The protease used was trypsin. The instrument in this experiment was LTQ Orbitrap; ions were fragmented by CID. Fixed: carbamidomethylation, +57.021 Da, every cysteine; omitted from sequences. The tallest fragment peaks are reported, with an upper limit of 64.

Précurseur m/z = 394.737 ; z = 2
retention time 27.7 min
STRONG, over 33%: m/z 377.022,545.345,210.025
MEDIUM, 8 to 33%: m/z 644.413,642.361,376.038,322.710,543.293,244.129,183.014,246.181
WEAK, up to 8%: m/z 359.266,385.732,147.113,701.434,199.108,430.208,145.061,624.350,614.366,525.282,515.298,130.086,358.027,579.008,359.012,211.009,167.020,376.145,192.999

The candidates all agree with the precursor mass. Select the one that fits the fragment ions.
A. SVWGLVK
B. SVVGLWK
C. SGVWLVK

Option C: SGVWLVK. Matched b and y ions per candidate: 7 for A, 3 for B and 12 for C.

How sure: 0.99
What each peak is:
  545.345 y(4)
  644.413 y(5)
  642.361 b(6)
  322.710 y(5)++
  543.293 b(5)
  244.129 b(3)
  246.181 y(2)
  359.266 y(3)
  385.732 parent-H2O++
  147.113 y(1)
  701.434 y(6)
  430.208 b(4)
  145.061 b(2)
  624.350 b(6)-H2O
  614.366 a(6)
  525.282 b(5)-H2O
  515.298 a(5)
  130.086 y(1)-NH3